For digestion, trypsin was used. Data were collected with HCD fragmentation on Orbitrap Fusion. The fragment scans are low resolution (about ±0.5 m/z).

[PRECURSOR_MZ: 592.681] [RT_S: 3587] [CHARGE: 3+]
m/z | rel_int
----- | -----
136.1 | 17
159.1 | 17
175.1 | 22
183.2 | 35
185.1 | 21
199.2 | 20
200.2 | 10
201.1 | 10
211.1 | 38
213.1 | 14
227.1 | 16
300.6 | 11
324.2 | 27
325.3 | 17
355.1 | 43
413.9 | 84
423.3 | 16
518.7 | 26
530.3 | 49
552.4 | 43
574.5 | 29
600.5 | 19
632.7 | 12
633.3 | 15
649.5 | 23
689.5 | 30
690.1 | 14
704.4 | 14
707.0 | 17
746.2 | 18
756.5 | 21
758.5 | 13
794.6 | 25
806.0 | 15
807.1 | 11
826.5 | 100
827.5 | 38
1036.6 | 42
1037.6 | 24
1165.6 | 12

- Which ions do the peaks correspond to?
  m/z 175.1: y1 +R
m/z 600.5: y5
m/z 300.6: y5^2
m/z 826.5: y7 +PE
m/z 413.9: y7^2
m/z 1036.6: y9 +PL
m/z 518.7: y9^2
m/z 1165.6: y10 +E
m/z 633.3: y11^2 +V
m/z 689.5: y12^2 +L
m/z 746.2: y13^2 +L
m/z 794.6: y14^2 +P
m/z 530.3: y14^3
m/z 574.5: y10-18^2
m/z 827.5: y7 13C
m/z 1037.6: y9 13C

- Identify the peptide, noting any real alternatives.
  STPLLVEPLPESPLKR
ID confidence: confident, 99%